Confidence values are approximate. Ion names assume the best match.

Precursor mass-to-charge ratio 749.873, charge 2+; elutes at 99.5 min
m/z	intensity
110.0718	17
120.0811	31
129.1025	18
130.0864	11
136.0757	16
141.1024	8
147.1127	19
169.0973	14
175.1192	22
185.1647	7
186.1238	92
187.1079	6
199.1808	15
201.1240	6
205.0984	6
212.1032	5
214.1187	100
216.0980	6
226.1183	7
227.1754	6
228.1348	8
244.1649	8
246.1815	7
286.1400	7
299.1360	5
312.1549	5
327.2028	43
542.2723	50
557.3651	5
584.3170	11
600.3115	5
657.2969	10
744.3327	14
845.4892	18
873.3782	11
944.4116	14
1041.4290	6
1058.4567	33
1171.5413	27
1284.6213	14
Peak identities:
147.1127 → y1
246.1815 → y2
845.4892 → y7
205.0984 → b2
129.1025 → y1-H2O
130.0864 → y1-NH3
120.0811 → F immonium
Peptide: FGNSTM[+15.9949]PQFNLVK [90%]
Mods: oxidation on M6; Formula: C67H103N17O20S; Monoisotopic mass: 1497.7286 Da; Share of listed intensity explained: 15%; Species: Caenorhabditis elegans

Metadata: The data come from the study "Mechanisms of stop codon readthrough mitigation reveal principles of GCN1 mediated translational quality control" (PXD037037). Species in the dataset: Caenorhabditis elegans and Homo sapiens. For digestion, trypsin was used. Mass spectrometer: Q Exactive HF. Fragmentation method: HCD.